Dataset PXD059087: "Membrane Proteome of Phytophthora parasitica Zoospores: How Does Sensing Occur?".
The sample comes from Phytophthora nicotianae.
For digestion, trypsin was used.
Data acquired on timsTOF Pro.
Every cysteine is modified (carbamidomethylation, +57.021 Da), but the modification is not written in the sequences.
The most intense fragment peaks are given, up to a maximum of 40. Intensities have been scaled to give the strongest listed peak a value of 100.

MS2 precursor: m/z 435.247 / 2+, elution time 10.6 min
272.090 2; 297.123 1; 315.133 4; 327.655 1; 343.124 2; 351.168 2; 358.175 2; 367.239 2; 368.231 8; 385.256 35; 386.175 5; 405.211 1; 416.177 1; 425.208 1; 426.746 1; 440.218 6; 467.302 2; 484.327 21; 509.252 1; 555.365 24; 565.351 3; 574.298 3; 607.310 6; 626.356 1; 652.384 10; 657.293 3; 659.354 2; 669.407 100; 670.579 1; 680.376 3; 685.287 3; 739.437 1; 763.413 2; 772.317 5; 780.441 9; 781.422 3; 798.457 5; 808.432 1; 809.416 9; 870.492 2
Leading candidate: AENAVPLR (99%)
Modified residues: none; Cleavages seen: 5 of 7; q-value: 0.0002; Protein match: 60S ribosomal protein L28 (AM587_10017076, W2ICR5); Location: 75-82; Species: Phytophthora nicotianae; Order not fixed by the main ion series: P6-R8
Identified fragments:
* 385.256 = y3
* 484.327 = y4
* 555.365 = y5
* 669.407 = y6
* 798.457 = y7
* 315.133 = b3
* 386.175 = b4
* 368.231 = y3-NH3
* 467.302 = y4-NH3
* 652.384 = y6-NH3
* 780.441 = y7-H2O
* 781.422 = y7-NH3
* 297.123 = b3-H2O
* 358.175 = a4